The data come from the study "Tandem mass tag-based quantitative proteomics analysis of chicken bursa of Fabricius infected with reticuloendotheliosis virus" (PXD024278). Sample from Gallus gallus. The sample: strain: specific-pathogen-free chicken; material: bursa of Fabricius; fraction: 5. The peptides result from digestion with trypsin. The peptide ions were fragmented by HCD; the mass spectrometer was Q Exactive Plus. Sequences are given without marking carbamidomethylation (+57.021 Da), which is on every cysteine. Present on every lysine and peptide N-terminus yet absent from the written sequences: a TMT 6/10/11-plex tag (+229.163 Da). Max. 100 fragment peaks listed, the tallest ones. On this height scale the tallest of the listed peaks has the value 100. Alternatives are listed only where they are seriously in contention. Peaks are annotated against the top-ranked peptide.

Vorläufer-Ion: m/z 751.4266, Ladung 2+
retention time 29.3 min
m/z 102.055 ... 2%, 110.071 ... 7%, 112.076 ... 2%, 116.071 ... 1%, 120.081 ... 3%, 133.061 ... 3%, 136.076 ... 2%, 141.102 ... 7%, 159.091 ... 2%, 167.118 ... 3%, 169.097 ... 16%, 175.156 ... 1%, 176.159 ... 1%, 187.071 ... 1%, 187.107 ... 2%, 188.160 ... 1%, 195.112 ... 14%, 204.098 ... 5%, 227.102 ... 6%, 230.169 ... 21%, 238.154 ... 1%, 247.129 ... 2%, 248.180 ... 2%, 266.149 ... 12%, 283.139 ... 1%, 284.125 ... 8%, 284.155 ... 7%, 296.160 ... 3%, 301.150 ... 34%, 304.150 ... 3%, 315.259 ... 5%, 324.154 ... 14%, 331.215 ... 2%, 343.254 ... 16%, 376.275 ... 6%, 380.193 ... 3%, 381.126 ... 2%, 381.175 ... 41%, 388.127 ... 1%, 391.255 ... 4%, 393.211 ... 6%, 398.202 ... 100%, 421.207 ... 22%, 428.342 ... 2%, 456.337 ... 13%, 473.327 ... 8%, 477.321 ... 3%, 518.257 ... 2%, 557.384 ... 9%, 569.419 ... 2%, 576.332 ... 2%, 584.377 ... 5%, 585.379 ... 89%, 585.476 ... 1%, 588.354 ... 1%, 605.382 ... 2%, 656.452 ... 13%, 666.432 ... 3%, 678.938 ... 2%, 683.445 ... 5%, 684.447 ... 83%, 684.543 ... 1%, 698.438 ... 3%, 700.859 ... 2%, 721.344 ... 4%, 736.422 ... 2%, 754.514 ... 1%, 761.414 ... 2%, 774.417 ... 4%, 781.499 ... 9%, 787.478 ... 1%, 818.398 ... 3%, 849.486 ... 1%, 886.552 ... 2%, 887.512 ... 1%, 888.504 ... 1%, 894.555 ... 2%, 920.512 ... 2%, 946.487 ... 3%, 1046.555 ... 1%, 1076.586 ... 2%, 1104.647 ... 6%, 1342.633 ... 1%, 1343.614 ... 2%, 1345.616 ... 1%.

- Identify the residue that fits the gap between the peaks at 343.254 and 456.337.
  Difference 113.083, in line with leucine or isoleucine (L/I) (residue mass 113.084).

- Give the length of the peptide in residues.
  Peptide length = 12 residues.

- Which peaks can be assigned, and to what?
  * 133.061 = y1
* 204.098 = y2
* 301.150 = y3
* 398.202 = y4
* 721.344 = y7
* 818.398 = y8
* 343.254 = b1
* 456.337 = b2
* 585.379 = b3
* 684.447 = b4
* 781.499 = b5
* 1104.647 = b8
* 187.071 = y2-17
* 283.139 = y3-18
* 284.125 = y3-17
* 380.193 = y4-18
* 381.175 = y4-17
* 666.432 = b4-18
* 315.259 = a1
* 428.342 = a2
* 557.384 = a3
* 656.452 = a4
* 141.102 = PA-28 internal
* 167.118 = PP-28 internal
* 169.097 = PA internal
* 195.112 = PP internal
* 227.102 = PE internal
* 266.149 = PPA internal
* 324.154 = PPE internal
* 421.207 = PPPE internal
* 518.257 = PPPEP internal
* 102.055 = imm E
* 230.169 = cleaved tag

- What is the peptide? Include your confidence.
  LIEVPPPEPPAN - secure

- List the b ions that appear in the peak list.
  b1, b2, b3, b4, b5 and b8.

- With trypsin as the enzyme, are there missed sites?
  Zero missed sites.

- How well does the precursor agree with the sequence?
  The mass error is -0.3 ppm, as the calculated m/z is 751.4268.

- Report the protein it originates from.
  selenide, water dikinase (SEPHS3, A0A8V0WZI3), residues 403 to 414.